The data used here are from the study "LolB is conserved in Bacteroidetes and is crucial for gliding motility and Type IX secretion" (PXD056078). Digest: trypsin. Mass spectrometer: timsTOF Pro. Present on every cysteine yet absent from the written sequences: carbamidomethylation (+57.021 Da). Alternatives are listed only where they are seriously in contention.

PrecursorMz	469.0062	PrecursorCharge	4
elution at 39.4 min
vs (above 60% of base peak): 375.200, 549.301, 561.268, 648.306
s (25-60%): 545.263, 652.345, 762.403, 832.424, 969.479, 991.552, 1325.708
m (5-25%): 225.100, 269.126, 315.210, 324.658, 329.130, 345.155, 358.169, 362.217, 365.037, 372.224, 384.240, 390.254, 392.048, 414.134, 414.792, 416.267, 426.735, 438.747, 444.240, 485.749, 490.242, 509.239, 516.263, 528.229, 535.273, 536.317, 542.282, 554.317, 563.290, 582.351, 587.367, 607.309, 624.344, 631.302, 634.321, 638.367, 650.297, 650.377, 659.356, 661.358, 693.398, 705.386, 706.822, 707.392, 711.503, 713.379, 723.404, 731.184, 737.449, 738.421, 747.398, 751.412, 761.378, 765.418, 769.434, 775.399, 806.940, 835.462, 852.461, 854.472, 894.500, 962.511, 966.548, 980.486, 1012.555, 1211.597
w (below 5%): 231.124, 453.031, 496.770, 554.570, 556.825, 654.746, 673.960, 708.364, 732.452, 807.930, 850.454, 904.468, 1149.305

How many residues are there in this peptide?
Number of residues: 16.

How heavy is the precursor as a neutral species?
1871.996 Da, from (m/z − 1.00728) × 4.

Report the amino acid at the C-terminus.
Arginine (R).

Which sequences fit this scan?
FLTVSLDKHAISWAER
P(correct): 99%

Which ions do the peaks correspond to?
m/z 375.200: y3
m/z 561.268: y4
m/z 648.306: y5
m/z 324.658: y5++
m/z 832.424: y7
m/z 969.479: y8
m/z 549.301: y9++
m/z 1325.708: y11
m/z 806.940: y14++
m/z 358.169: y3-NH3
m/z 747.398: y13-H2O++
m/z 854.472: y15-H2O++
m/z 444.240: b8-NH3++
m/z 345.155: SWA internal

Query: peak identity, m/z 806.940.
The annotation at m/z 806.940 is y14++, which stands for the last 14 residues (TVSLDKHAISWAER), charge 2+.

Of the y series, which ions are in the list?
y3, y4, y5, y7, y8, y9, y11 and y14.

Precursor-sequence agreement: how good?
Referenced to the computed m/z of 469.0046, the error is +3.4 ppm.